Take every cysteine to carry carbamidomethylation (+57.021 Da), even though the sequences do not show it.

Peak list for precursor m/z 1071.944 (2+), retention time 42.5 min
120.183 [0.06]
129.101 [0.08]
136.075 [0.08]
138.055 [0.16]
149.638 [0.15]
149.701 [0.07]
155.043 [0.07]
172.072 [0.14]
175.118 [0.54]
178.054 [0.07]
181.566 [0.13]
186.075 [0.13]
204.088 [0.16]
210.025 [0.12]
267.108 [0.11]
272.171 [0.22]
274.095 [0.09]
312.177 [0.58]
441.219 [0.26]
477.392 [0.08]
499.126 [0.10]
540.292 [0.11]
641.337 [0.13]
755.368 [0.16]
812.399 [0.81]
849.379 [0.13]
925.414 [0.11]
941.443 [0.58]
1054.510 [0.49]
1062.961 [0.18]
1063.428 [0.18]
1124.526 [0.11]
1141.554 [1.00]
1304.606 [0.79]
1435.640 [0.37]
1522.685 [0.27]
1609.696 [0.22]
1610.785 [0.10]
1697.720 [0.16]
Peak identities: 175.118 [y1 +R], 312.177 [y2 +H], 441.219 [y3 +E], 540.292 [y4 +V], 641.337 [y5 +T], 755.368 [y6 +N], 812.399 [y7 +G], 941.443 [y8 +E], 1054.510 [y9 +L], 1141.554 [y10 +S], 1304.606 [y11 +Y], 1435.640 [y12 +M], 1522.685 [y13 +S], 1609.696 [y14 +S], 1124.526 [y10-NH3], 1063.428 [p-NH3^2], 172.072 [internal GN], 267.108 [internal EH], 136.075 [imm Y]
Rank 1: NCGDSSSMYSLEGNTVEHR
Assignment confidence: 99%
Next best: n/a
Molecular formula: C84H131N27O35S2
Share of listed intensity explained: 75%
From protein: Mucin-5AC (MUC5AC, P98088)
Residues: 5560-5578
Organism: Homo sapiens
Neutral mass: 2141.873 Da
Termini: one end was not made by the enzyme

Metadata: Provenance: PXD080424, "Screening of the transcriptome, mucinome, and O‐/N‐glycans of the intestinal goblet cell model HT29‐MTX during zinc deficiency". The sample was taken from Homo sapiens. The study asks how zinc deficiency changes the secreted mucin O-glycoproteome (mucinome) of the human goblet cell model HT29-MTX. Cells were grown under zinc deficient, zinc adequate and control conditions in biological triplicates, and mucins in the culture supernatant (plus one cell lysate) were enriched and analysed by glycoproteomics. The sample was digested using trypsin. The mass spectrometer used was Orbitrap Eclipse, with HCD as the fragmentation method.